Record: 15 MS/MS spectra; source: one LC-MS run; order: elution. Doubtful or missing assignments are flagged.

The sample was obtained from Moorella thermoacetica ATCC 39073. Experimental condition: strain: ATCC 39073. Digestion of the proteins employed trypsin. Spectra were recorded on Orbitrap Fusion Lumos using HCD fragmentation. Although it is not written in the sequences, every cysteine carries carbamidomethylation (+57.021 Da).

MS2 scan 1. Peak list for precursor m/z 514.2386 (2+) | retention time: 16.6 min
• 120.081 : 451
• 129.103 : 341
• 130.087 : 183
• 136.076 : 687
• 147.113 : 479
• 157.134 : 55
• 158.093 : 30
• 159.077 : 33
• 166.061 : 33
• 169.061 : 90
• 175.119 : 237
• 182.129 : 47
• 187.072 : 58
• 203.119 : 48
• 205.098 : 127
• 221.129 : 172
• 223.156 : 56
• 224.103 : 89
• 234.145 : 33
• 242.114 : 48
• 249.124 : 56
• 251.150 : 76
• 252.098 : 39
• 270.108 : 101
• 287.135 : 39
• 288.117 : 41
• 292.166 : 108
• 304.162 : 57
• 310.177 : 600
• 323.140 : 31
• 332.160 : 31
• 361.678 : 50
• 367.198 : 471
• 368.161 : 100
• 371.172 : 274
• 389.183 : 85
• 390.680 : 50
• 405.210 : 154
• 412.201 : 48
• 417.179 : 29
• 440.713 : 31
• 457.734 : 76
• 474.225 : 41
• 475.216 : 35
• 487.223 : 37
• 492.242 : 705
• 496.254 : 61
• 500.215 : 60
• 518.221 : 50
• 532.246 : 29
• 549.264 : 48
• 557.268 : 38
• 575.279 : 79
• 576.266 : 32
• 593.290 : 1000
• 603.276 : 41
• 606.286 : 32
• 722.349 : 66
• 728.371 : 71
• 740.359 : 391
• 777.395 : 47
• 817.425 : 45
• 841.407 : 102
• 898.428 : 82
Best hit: EGTFTSTER
Reliability: 0.99
Other candidates: none close
Intensity explained: 47%
Marked peaks:
ion	m/z
F immonium	120.081
y1-17	158.093
a2	159.077
b2-18	169.061
y1	175.119
b2	187.072
internal-TF-28	221.129
internal-TF	249.124
b3-18	270.108
y2-17	287.135
b3	288.117
y2	304.162
y6-18^2+	361.678
y3	405.210
y7-18^2+	412.201
b4-18	417.179
y8-18^2+	440.713
y4-17	475.216
y4	492.242
b5-18	518.221
y5-18	575.279
y5-17	576.266
y5	593.290
y6-18	722.349
y6	740.359
y7	841.407
y8	898.428

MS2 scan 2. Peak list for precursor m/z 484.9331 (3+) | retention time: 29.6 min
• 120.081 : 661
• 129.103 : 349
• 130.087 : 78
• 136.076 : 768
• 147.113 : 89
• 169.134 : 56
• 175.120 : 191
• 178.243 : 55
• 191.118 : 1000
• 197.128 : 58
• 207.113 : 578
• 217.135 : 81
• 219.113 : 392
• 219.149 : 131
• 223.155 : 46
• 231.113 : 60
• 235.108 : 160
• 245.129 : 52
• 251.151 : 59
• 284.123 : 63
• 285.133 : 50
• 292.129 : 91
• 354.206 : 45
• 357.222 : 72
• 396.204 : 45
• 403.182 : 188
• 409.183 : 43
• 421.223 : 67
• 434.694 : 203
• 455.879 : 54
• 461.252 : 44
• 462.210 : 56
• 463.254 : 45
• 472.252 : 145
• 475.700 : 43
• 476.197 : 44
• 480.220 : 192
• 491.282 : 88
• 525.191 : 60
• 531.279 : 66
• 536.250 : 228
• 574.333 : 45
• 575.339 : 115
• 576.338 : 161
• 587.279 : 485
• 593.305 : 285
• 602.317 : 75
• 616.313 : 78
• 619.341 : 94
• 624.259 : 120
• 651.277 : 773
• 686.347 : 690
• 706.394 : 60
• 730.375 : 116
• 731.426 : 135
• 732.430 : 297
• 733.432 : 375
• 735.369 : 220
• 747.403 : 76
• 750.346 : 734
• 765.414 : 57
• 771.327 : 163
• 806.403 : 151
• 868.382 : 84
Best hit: EHAAALLQQSGSIK
Reliability: 0.90
Other candidates: none close
Intensity explained: 13%
Marked peaks:
ion	m/z
y1-18	129.103
y1-17	130.087
y1	147.113
b4	409.183
b5-18	462.210
b5	480.220
y5	491.282
b6	593.305
y6-17	602.317
y6	619.341
b7	706.394
y7-17	730.375
y7	747.403
Probable second peptide in the scan: AFVDDM(ox)VR (2+, m/z 484.73): y1 175.120, b2 219.113, y3 421.223, y4 536.250, y5 651.277, y6 750.346

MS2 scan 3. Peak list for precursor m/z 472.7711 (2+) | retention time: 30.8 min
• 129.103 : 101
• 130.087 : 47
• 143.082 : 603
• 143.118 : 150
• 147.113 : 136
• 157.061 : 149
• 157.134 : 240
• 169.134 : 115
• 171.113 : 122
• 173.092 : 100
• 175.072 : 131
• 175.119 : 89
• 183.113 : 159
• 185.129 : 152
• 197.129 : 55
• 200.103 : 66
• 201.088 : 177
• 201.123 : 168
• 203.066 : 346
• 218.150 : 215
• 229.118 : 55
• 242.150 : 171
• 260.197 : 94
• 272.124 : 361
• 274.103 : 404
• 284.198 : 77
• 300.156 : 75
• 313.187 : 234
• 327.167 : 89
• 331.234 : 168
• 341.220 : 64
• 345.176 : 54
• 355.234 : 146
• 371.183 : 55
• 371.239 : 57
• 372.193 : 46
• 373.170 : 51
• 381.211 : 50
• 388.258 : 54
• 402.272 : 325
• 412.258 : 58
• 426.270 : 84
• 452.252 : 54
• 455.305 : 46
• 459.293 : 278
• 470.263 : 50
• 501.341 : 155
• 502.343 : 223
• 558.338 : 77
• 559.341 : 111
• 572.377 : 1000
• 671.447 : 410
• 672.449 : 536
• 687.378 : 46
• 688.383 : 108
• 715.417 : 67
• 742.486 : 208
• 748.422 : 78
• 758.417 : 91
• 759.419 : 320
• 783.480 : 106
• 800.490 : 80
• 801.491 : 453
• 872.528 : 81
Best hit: SDAVIAQIK
Reliability: 0.90
Other candidates: none close
Intensity explained: 37%
Marked peaks:
ion	m/z
y1-18	129.103
y1-17	130.087
y1	147.113
a2	175.072
b2	203.066
y2	260.197
b3	274.103
internal-AVI	284.198
internal-IAQ	313.187
a4	345.176
internal-AVIA	355.234
b4	373.170
y3	388.258
internal-VIAQ	412.258
internal-IAQI	426.270
y4	459.293
y5	572.377
y6	671.447
y7	742.486
Probable second peptide in the scan: AAEVAVALAK (2+, m/z 471.78): b2 143.082, y2 218.150, b3 272.124, y3 331.234, y4 402.272, y5 501.341, y8 800.490

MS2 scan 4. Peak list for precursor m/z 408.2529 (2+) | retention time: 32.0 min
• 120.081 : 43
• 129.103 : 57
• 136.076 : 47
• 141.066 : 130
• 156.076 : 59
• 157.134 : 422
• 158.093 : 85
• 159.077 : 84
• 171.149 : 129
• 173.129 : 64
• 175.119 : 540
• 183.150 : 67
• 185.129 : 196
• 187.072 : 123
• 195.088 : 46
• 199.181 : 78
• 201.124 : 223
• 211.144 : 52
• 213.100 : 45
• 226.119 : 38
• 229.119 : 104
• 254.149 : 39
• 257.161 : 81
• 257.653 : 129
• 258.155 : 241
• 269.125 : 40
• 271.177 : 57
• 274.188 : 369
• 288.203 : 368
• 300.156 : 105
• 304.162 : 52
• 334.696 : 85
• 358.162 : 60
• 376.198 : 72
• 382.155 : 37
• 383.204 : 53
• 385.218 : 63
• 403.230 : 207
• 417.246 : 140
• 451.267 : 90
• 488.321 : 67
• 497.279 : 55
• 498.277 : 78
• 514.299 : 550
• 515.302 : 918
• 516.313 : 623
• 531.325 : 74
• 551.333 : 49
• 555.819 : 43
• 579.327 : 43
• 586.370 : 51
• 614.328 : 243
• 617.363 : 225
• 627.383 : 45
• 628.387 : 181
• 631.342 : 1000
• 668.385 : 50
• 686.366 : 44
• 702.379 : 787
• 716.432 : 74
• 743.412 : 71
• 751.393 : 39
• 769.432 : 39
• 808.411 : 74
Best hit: VVESLIR
Reliability: 0.90
Other candidates: none close
Intensity explained: 15%
Marked peaks:
ion	m/z
y1-17	158.093
a2	171.149
y1	175.119
y2-17	271.177
y2	288.203
y4	488.321
y5	617.363
y6	716.432
Probable second peptide in the scan: ADLPLER (2+, m/z 407.23): b2 187.072, b3 300.156, y2 304.162, y3 417.246, y4 514.299, y5 627.383

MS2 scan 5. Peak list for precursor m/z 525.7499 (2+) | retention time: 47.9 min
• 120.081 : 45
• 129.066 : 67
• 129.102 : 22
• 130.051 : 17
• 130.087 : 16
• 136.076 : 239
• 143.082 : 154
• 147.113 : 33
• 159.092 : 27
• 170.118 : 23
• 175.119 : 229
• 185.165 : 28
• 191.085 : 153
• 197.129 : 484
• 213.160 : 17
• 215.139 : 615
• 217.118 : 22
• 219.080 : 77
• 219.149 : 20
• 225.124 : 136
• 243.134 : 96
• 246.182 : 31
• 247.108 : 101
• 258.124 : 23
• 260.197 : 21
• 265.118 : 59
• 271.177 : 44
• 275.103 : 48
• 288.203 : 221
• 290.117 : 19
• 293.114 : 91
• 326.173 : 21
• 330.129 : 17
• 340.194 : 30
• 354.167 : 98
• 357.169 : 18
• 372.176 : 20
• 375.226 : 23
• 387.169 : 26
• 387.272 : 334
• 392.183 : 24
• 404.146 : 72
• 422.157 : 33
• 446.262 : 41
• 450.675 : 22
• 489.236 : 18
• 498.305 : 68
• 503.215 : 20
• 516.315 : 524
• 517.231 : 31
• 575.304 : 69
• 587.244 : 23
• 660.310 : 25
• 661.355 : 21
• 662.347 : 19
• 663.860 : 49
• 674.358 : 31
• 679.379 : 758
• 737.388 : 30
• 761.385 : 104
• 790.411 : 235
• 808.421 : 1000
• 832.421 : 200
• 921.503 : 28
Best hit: SMAWEAEVK
Reliability: 0.90
Other candidates: none close
Intensity explained: 11%
Marked peaks:
ion	m/z
y1-18	129.102
y1-17	130.087
y1	147.113
W immonium	159.092
a2	191.085
b2	219.080
y2	246.182
b3	290.117
y3	375.226
y4	446.262
y5	575.304
y6	761.385
y7	832.421
Probable second peptide in the scan: EIEYEVIR (2+, m/z 525.78): y1 175.119, b2 243.134, y2 288.203, b3 372.176, y3 387.272, y4 516.315, y5 679.379, y6 808.421, y7 921.503

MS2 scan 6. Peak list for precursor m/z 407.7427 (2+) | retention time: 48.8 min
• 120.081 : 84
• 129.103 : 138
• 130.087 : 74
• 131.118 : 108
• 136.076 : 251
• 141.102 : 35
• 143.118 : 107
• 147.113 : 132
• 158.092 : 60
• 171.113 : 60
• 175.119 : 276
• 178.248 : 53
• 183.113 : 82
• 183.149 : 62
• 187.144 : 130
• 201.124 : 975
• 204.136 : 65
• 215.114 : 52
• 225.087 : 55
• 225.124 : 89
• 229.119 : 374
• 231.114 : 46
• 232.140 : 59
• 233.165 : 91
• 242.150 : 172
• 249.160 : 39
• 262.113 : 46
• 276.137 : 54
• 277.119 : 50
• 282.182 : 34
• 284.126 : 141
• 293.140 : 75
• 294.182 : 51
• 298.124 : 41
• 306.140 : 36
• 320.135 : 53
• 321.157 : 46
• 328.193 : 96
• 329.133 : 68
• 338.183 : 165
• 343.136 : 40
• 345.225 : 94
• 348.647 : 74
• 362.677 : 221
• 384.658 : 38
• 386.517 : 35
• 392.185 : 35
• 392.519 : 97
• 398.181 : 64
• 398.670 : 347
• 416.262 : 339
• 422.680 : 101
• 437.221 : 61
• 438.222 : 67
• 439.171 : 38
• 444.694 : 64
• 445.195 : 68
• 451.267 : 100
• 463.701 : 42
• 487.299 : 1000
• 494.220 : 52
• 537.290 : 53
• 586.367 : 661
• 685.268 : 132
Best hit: DLVAAIGR
Reliability: 0.99
Other candidates: none close
Intensity explained: 50%
Marked peaks:
ion	m/z
internal-VA-28	143.118
y1-17	158.092
internal-VA	171.113
y1	175.119
a2	201.124
y2-17	215.114
b2	229.119
y2	232.140
internal-VAA	242.150
y3	345.225
y4	416.262
y5	487.299
y6	586.367

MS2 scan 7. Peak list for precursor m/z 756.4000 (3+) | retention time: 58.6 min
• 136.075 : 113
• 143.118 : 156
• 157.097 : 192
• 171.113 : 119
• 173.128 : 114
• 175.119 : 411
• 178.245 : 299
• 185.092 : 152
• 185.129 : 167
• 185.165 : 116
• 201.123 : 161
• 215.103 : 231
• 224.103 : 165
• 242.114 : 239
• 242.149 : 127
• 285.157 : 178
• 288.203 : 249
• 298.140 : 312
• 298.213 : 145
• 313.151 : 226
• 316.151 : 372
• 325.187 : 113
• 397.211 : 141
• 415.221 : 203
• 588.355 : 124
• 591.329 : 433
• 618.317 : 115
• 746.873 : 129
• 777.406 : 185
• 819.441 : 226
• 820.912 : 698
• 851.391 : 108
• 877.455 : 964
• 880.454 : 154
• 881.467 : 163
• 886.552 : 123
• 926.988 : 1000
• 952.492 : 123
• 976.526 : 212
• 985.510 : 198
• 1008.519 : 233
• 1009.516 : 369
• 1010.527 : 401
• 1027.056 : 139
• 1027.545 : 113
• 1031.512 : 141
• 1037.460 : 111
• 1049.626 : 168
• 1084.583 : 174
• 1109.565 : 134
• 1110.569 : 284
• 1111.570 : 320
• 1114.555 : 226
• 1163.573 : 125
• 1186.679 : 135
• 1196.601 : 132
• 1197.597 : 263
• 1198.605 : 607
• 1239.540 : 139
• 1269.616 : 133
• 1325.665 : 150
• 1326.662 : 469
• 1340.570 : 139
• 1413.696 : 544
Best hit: VDTVVISTQHRPDIDMATLR
Reliability: 0.99
Other candidates: none close
Intensity explained: 37%
Marked peaks:
ion	m/z
y1	175.119
b2	215.103
y2	288.203
b3-18	298.140
b3	316.151
b4-18	397.211
b4	415.221
y5	591.329
y7	819.441
y14^2+	820.912
y15^2+	877.455
y16^2+	926.988
y17^2+	976.526
y18^2+	1027.056
y9	1031.512

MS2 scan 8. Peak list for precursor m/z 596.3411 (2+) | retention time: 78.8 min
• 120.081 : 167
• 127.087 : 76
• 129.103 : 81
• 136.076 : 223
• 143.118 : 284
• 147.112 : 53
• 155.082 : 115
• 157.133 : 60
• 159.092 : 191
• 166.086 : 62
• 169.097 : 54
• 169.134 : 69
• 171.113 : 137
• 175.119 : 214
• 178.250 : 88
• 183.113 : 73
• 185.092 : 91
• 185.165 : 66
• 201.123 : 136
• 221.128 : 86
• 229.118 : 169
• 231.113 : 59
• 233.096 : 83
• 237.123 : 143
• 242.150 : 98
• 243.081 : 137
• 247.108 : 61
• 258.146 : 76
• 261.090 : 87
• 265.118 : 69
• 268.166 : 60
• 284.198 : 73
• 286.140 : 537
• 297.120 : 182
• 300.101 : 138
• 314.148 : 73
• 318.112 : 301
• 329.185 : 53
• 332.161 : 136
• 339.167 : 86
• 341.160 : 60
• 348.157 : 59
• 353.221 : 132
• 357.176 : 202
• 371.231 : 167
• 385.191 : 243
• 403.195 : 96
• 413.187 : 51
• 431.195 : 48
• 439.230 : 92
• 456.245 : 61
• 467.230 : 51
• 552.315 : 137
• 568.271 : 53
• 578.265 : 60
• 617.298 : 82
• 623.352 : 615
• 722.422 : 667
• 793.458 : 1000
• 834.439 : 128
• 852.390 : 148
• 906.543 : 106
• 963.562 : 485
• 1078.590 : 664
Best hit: IDGLAVALTYR
Reliability: 0.99
Other candidates: none close
Intensity explained: 60%
Marked peaks:
ion	m/z
Y immonium	136.076
internal-GL-28	143.118
internal-GL	171.113
y1	175.119
a2	201.123
b2	229.118
internal-TY-28	237.123
internal-GLA	242.150
internal-TY-18	247.108
a3	258.146
internal-TY	265.118
internal-LAV	284.198
b3	286.140
internal-DGLA	357.176
y3	439.230
y4	552.315
y5	623.352
y6	722.422
y7	793.458
y8	906.543
y9	963.562
y10	1078.590

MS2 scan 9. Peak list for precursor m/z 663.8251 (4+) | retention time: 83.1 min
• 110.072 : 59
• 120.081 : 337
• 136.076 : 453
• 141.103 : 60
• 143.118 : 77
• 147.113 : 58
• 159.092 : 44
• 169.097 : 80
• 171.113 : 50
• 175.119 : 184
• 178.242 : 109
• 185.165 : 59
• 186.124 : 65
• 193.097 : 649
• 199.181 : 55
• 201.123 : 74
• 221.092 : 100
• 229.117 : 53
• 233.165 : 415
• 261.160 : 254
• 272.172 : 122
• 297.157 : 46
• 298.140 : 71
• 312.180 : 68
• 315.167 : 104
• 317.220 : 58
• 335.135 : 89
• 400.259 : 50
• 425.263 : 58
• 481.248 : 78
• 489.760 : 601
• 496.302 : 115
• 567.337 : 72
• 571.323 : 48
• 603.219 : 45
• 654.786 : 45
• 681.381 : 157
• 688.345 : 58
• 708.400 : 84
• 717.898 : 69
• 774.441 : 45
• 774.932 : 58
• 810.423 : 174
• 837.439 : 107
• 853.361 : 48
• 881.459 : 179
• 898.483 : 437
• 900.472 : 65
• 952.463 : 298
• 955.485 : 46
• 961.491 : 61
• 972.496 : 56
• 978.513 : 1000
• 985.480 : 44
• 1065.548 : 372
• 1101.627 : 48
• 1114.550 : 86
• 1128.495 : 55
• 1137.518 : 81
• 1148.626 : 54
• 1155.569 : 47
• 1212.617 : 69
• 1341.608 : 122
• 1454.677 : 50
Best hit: GYNVLHPM(ox)GWDAFGLPAENAAIHR
Reliability: 0.98
Other candidates: none close
Intensity explained: 55%
Marked peaks:
ion	m/z
H immonium	110.072
F immonium	120.081
Y immonium	136.076
internal-PA-28	141.103
internal-GL-28	143.118
W immonium	159.092
internal-PA	169.097
internal-GL	171.113
y1	175.119
a2	193.097
b2	221.092
internal-PAE	298.140
y2	312.180
b3	335.135
y3	425.263
y9-17^2+	481.248
y9^2+	489.760
y4	496.302
y5	567.337
y6	681.381
y7	810.423
y8	881.459
y9-17	961.491
y9	978.513
y11	1148.626
Probable second peptide in the scan: LFLDEYEVAVK (2+, m/z 663.35): y1 147.113, b2 261.160, y3 317.220, y7 837.439, y8 952.463, y9 1065.548, y10 1212.617

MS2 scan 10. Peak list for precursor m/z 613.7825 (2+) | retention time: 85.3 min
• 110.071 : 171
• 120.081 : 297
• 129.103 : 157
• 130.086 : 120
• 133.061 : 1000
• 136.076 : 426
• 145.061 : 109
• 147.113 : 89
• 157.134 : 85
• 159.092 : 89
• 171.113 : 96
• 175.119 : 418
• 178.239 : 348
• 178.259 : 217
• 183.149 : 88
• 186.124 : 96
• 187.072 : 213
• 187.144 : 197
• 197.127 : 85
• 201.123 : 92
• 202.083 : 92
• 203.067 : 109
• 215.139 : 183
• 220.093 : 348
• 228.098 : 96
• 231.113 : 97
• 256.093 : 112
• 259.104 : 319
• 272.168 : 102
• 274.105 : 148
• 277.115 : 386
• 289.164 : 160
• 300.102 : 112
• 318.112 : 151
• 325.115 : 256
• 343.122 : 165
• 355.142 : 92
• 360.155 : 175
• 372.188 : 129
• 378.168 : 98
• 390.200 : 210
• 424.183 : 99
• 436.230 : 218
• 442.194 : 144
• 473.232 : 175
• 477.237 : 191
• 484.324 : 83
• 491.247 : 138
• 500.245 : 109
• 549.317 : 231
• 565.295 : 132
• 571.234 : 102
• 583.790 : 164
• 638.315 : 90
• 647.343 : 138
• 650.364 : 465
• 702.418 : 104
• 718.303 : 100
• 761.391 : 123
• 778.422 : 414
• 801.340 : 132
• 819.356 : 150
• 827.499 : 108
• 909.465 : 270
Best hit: EGMMQTLFGGR
Reliability: 0.90
Other candidates: none close
Intensity explained: 26%
Marked peaks:
ion	m/z
F immonium	120.081
y1	175.119
b2	187.072
y3	289.164
b3-18	300.102
b3	318.112
y4	436.230
y5	549.317
y6	650.364
y7-17	761.391
y7	778.422
y8	909.465

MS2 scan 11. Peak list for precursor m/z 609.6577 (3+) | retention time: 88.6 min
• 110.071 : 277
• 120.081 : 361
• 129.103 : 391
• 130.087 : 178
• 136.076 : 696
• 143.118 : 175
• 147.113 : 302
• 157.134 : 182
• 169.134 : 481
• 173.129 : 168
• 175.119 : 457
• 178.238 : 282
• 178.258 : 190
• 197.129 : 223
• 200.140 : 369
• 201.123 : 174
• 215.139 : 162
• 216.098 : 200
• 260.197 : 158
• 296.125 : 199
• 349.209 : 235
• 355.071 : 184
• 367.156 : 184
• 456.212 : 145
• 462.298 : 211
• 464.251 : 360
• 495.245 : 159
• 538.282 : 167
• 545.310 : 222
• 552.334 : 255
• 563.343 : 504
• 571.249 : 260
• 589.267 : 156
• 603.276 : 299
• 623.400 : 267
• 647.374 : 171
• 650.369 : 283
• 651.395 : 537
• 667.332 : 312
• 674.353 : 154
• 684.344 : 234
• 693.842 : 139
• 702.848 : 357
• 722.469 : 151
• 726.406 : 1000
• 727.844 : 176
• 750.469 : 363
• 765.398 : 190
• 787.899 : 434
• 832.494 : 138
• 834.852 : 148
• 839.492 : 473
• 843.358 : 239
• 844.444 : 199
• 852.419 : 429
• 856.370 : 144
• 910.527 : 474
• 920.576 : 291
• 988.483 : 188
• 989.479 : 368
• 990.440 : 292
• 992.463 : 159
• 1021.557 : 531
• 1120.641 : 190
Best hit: EKMEALSQALYTLTTK
Reliability: 0.99
Other candidates: none close
Intensity explained: 31%
Marked peaks:
ion	m/z
y1-18	129.103
y1-17	130.087
Y immonium	136.076
y1	147.113
y3	349.209
y4	462.298
y5	563.343
b5	589.267
b6-18	684.344
y6	726.406
y7	839.492
y8	910.527
b9	988.483
y9-17	1021.557

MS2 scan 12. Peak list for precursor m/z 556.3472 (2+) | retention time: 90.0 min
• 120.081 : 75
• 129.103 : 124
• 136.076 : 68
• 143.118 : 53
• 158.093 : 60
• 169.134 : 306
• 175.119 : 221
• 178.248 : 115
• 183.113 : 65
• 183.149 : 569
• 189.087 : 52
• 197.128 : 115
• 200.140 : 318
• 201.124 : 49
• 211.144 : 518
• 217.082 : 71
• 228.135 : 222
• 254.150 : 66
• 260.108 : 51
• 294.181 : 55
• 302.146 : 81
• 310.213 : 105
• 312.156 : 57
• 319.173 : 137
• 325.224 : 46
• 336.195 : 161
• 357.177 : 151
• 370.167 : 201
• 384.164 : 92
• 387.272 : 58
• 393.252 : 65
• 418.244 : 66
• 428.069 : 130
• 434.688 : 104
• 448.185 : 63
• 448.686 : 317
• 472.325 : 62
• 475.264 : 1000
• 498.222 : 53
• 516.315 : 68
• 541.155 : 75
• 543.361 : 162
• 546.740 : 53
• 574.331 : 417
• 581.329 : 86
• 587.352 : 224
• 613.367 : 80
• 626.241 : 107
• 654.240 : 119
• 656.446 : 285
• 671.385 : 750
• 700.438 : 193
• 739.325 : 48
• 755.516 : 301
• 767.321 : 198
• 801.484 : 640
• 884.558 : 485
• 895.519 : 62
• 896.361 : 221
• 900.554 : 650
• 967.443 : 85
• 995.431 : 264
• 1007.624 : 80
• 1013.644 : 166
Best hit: NLEVIAAIIR
Reliability: 0.98
Other candidates: none close
Intensity explained: 19%
Marked peaks:
ion	m/z
y1-17	158.093
y1	175.119
a2	200.140
b2	228.135
b3	357.177
y4	472.325
y5	543.361
y6	656.446
y7	755.516
y8	884.558
Probable second peptide in the scan: PLVTLAEVLR (2+, m/z 555.85): b2 211.144, b3 310.213, y3 387.272, y4 516.315, y5 587.352, y6 700.438, y7 801.484, y8 900.554, y9 1013.644

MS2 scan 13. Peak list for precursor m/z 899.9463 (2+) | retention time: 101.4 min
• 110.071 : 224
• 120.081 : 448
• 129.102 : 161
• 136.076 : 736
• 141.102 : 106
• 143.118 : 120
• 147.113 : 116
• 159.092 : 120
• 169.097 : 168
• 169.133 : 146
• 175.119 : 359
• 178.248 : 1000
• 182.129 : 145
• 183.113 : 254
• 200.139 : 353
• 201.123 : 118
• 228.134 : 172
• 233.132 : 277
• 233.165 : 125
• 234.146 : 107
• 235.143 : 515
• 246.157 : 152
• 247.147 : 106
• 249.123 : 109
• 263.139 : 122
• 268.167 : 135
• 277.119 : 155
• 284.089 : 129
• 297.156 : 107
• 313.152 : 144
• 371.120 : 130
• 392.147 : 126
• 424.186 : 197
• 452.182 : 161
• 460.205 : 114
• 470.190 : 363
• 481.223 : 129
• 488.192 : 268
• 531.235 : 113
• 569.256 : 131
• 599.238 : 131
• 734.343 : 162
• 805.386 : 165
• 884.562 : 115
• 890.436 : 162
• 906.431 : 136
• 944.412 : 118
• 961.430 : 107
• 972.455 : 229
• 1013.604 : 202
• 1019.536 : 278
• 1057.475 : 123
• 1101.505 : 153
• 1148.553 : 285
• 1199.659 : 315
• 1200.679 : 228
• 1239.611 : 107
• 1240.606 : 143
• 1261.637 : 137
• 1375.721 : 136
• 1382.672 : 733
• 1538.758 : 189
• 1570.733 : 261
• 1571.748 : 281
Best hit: M(ox)IYNLELTLEEMQR
Reliability: 0.90
Other candidates: none close
Intensity explained: 20%
Marked peaks:
ion	m/z
Y immonium	136.076
y1	175.119
a2	233.132
b3	424.186
y6	805.386
y7	906.431
y8	1019.536
y9	1148.553
y10	1261.637
y12	1538.758

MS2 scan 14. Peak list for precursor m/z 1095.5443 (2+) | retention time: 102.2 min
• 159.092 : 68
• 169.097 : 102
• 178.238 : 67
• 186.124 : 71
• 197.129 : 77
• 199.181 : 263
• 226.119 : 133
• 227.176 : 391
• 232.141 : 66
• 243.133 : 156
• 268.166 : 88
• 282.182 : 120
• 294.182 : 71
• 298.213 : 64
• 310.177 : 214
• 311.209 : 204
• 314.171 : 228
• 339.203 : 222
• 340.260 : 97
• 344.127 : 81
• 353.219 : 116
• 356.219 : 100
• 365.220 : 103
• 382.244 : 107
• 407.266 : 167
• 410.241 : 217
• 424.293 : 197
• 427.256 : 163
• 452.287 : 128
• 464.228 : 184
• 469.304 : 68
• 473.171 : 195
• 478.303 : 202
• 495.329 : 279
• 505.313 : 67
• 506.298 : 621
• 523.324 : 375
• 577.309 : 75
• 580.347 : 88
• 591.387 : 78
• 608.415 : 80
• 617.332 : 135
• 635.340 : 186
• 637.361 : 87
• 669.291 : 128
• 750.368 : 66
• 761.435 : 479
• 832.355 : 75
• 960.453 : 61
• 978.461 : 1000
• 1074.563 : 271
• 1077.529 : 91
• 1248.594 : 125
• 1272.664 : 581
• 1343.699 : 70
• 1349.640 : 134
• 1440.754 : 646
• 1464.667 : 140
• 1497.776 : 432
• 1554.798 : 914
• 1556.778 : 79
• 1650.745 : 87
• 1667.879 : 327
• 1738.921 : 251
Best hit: LLLEAWDTGNVPMDEPVYK
Reliability: 0.99
Other candidates: none close
Intensity explained: 36%
Marked peaks:
ion	m/z
W immonium	159.092
a2	199.181
b2	227.176
y2	310.177
internal-LEA	314.171
b3	340.260
internal-PMD	344.127
internal-LLE	356.219
internal-LLEA	427.256
b4	469.304
internal-PMDE	473.171
y4	506.298
y5-18	617.332
y5	635.340
internal-PMDEPV	669.291
y6	750.368
y8-18	960.453
y8	978.461
y9	1077.529
y11	1248.594
y12	1349.640
y13	1464.667
y14	1650.745
Probable second peptide in the scan: LGPALALGGPAPTPTDALITMGR (2+, m/z 1095.60): y2 232.141, b3 268.166, b4 339.203, b5 452.287, y4 464.228, b6 523.324, y7 761.435, y10 1074.563, y12 1272.664, y13 1343.699, y14 1440.754, y15 1497.776, y16 1554.798, y17 1667.879, y18 1738.921

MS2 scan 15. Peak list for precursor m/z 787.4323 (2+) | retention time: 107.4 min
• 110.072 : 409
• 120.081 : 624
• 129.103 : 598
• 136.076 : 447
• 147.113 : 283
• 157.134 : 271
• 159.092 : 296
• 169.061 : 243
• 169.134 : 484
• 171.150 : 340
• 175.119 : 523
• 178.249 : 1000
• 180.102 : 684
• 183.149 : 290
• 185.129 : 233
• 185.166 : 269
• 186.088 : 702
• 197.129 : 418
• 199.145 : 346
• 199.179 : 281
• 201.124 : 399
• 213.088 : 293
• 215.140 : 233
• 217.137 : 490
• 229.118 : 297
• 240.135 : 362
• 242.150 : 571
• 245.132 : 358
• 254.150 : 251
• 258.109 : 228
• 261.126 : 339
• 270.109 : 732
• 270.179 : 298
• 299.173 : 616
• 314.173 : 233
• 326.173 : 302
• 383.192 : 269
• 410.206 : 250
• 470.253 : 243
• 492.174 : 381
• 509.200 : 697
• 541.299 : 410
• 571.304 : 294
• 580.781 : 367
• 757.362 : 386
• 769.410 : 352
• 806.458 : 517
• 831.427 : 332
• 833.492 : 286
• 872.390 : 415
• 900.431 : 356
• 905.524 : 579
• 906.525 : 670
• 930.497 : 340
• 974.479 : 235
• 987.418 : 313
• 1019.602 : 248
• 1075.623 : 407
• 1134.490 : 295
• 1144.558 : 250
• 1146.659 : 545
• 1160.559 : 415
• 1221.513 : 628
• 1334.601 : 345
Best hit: QEAVAELVEGFILR
Reliability: 0.80
Other candidates: none close
Marked peaks:
ion	m/z
F immonium	120.081
y1	175.119
b2	258.109
b4-18	410.206
y7	833.492
y9	1075.623
y10	1146.659
Probable second peptide in the scan: LM(ox)IDKDVVDDLLGQLQLSFDDGETHWK (4+, m/z 787.39): y1 147.113, b2 261.126, y3 470.253, y4 571.304, y6 757.362, b7 831.427, y7 872.390, b8 930.497, y8 987.418, y9 1134.490, b10 1160.559, y11 1334.601